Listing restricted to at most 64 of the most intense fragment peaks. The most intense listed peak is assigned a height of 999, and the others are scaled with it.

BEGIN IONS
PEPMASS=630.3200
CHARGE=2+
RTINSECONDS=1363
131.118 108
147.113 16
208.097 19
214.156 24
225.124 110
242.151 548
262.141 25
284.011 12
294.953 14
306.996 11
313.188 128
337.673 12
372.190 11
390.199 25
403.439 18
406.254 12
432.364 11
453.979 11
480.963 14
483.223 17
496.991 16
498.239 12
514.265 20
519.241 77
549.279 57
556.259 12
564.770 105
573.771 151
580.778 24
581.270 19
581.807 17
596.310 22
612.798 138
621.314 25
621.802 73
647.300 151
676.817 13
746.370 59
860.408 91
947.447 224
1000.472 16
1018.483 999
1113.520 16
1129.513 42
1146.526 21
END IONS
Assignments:
ion	m/z
y1 +K	147.113
y2 +D	262.141
y3 +Q	390.199
y4 +E	519.241
y5 +Q	647.300
y6 +V	746.370
y7 +N	860.408
y8 +S	947.447
y9 +A	1018.483
y10(2+) +Q	573.771
b2 +IQ	242.151
b3 +A	313.188
b5 +SN	514.265
b10	1113.520
y3-18	372.190
y9-18	1000.472
y10-17	1129.513
y10-18(2+)	564.770
b2-17	225.124
b6-17	596.310
a2	214.156
precursor-18(2+)	621.314
precursor-17(2+)	621.802
Matches:
#1 IQASNVQEQDK | probable, 90%
Chemical formula: C51H86N16O21; Monoisotopic mass: 1258.6153 Da; Error: +8.0 ppm; Bonds covered: 10 of 10; Protein match: Rho GTPase-activating protein 44 (ARHGAP44, Q17R89); Protein positions: 348-358; Observed mass: 1258.625 Da

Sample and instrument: organism=Homo sapiens. Fragmentation type: HCD.